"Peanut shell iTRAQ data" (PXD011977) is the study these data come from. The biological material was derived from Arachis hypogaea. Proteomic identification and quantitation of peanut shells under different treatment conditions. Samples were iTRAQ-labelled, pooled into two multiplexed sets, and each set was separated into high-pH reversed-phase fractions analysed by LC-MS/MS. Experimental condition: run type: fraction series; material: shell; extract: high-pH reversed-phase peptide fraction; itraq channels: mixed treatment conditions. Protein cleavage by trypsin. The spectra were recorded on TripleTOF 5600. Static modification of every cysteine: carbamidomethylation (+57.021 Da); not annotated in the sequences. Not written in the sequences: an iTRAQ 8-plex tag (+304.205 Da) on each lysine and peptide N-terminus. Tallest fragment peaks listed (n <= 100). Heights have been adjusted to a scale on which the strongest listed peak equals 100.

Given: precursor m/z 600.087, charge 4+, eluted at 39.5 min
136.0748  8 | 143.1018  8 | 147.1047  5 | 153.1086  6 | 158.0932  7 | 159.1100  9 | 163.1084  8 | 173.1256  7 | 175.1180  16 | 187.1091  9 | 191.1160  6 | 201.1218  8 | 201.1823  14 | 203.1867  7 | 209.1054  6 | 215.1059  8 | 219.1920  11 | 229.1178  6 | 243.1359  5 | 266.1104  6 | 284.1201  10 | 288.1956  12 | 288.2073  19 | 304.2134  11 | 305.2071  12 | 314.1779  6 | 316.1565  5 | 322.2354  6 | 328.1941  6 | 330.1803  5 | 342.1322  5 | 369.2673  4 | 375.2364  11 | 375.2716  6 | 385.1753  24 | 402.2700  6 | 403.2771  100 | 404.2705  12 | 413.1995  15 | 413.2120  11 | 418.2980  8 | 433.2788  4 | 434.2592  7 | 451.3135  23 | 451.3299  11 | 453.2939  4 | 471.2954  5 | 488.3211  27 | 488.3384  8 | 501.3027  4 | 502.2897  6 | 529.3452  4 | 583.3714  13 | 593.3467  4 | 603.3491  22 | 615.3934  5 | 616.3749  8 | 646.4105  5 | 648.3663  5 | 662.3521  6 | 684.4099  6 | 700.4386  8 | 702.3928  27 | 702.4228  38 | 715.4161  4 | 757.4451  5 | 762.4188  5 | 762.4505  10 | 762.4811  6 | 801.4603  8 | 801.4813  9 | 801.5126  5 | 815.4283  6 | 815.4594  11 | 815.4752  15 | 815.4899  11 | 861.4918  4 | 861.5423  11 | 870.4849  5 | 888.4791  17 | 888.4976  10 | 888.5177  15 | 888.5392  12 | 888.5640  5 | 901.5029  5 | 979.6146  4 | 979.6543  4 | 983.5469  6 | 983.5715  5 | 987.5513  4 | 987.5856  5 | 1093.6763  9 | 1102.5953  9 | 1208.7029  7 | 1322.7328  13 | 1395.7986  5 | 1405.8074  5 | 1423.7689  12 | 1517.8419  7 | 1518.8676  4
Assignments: [(158.0932, "y1-NH3+"), (175.1180, "y1+"), (375.2364, "y3+"), (471.2954, "y4-NH3+"), (488.3211, "y4+"), (603.3491, "y5+"), (648.3663, "b9++"), (684.4099, "y6-H2O+"), (702.4228, "y6+"), (801.4813, "y7+"), (888.5177, "y8+"), (901.5029, "y16++"), (987.5856, "y9+"), (1102.5953, "y10+")]
Putative peptide: GM(ox)SFRVPTVDVSVVDLTVR
Confidence: near certain
Other contenders: -
Mods: oxidation on M2
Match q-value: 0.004
Residues the ladder does not order: G1-S3, F4-V9, T17-V18